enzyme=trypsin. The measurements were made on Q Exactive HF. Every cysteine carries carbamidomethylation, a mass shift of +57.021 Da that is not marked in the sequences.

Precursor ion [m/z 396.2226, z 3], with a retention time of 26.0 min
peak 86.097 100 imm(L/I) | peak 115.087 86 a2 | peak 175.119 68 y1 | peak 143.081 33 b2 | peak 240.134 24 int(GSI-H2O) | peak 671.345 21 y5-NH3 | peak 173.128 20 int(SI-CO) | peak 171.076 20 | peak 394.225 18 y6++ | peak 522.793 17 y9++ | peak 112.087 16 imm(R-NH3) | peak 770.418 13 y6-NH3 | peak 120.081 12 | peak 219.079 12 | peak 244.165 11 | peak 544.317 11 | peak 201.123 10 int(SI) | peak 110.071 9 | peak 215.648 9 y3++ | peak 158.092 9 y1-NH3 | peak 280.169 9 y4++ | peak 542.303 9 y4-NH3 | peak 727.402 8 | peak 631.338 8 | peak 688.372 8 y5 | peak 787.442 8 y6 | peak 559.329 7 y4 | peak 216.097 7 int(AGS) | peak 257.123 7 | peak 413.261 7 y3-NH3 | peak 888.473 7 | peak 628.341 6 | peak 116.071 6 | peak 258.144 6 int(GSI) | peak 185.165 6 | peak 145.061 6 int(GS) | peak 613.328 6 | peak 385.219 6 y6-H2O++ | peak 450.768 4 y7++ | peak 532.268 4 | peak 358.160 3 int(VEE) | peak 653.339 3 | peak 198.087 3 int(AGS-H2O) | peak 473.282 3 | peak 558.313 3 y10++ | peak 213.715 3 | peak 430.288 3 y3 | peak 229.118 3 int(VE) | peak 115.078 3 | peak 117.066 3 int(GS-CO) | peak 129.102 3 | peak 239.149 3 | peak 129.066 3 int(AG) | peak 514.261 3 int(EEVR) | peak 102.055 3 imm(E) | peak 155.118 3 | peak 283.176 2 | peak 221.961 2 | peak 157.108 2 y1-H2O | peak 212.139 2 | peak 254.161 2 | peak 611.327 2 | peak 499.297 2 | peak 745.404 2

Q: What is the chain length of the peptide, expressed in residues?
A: Residues: 11.

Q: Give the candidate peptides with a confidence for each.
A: AAGSIVEEVRR [99%]

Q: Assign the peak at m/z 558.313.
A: The ion observed at m/z 558.313 is y10++. It represents the last 10 residues (AGSIVEEVRR), charge 2+.

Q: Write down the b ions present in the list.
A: b2.

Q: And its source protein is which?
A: K(+)-insensitive pyrophosphate-energized proton pump (hppA, A0A1I7NEA1, Hyphomicrobium facile), residues 552 to 562.